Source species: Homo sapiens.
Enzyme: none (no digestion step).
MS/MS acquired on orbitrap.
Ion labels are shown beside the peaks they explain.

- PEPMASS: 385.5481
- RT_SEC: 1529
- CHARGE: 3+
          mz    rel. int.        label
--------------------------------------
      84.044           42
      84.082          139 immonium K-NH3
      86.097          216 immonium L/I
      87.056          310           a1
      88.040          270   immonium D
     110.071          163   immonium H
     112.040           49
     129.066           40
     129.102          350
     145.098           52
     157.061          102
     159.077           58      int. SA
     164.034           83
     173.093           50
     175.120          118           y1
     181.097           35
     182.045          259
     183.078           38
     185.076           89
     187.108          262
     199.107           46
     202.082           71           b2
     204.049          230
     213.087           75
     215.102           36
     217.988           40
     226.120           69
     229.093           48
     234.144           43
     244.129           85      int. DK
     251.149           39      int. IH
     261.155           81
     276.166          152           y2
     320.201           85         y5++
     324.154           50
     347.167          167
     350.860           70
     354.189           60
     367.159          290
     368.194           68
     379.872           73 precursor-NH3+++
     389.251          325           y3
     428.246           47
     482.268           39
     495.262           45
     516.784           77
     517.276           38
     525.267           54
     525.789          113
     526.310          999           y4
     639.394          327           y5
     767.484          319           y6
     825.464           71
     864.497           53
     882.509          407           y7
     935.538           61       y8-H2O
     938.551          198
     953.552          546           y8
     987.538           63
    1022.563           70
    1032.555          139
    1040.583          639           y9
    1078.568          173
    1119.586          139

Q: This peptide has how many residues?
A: A total of 10 residues.

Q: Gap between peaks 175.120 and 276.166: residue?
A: The gap is 101.046, which matches threonine (T), residue mass 101.048.

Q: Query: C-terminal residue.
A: That is arginine (R).

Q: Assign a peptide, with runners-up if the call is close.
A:
#1 NSADKIHITR, 99%

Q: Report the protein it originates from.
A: Outer kinetochore KNL1 complex subunit KNL1 (KNL1, Q8NG31), residues 404 to 413.